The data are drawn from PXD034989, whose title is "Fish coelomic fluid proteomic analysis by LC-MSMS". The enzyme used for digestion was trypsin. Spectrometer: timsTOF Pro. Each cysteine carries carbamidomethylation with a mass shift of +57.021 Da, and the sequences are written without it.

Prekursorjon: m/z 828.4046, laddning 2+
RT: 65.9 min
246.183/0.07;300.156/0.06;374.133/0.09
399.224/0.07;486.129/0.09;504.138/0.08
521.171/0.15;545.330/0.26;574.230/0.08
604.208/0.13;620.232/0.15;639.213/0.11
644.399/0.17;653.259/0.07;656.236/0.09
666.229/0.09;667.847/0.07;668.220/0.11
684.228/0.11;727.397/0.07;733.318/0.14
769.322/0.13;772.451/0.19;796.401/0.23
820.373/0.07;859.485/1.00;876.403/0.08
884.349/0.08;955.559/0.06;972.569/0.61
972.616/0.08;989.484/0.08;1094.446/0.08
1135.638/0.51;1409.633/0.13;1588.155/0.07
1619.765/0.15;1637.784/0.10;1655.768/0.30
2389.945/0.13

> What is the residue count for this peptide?
Residue count: 15.

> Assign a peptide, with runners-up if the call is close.
GSNDM(ox)YLSQVAEVVK
How sure: almost certain, 99%

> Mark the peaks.
y2+ (246.183), y5+ (545.330), y6+ (644.399), y7+ (772.451), y8+ (859.485), y9+ (972.569), y10+ (1135.638), b4+ (374.133), b5+ (521.171), b6+ (684.228), b8+ (884.349), y9-NH3+ (955.559), b5-NH3+ (504.138), b6-CH4SO+ (620.232), b6-H2O+ (666.229), b7-CH4SO+ (733.318), b10-NH3+ (1094.446), a6+ (656.236), prec-CH4SO++ (796.401), int. VAE (300.156), int. VAEV (399.224)

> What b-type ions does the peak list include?
b4, b5, b6 and b8.

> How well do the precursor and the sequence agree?
Against the calculated m/z of 828.4009, the error is +4.5 ppm.